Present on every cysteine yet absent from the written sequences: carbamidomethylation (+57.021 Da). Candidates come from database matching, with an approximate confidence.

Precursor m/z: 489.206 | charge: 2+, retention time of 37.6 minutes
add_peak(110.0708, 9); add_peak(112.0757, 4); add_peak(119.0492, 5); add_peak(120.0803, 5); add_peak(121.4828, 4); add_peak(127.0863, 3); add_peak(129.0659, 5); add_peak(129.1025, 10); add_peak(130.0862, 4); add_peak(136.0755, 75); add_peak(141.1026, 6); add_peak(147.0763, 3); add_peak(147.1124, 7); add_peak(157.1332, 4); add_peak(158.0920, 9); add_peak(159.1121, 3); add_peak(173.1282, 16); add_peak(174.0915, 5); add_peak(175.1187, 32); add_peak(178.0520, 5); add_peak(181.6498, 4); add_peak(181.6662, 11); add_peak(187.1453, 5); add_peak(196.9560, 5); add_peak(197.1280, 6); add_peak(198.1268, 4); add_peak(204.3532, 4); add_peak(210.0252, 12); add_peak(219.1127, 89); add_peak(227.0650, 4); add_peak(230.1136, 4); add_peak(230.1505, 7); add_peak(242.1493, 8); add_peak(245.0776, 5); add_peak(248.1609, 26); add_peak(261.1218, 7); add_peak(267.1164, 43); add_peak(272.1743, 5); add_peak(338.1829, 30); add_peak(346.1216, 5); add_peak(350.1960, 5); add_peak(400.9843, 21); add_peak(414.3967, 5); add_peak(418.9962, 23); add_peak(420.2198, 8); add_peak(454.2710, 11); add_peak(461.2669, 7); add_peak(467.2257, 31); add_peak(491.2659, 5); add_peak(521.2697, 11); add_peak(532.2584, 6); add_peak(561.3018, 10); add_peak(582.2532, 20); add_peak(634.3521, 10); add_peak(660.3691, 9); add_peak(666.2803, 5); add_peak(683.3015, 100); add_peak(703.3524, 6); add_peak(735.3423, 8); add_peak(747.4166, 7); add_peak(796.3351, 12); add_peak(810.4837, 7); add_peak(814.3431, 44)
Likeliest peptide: YMTDEYR
Reliability: 0.99
Modified residues: none
Molecular formula: C42H60N10O15S
Monoisotopic mass: 976.3960 Da
Neutral mass: 976.397 Da
Fragment matches:
- 136.0755: immonium Y
- 158.0920: y1-17
- 175.1187: y1
- 227.0650: int(DE-18)
- 245.0776: int(DE)
- 267.1164: a2
- 338.1829: y2
- 467.2257: y3
- 582.2532: y4
- 666.2803: y5-17
- 683.3015: y5
- 796.3351: y6-18
- 814.3431: y6

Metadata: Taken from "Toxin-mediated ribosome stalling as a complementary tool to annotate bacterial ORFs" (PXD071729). organism=Mycobacterium tuberculosis H37Rv. Proteins were digested with trypsin. Tandem mass spectra were obtained on Orbitrap Eclipse.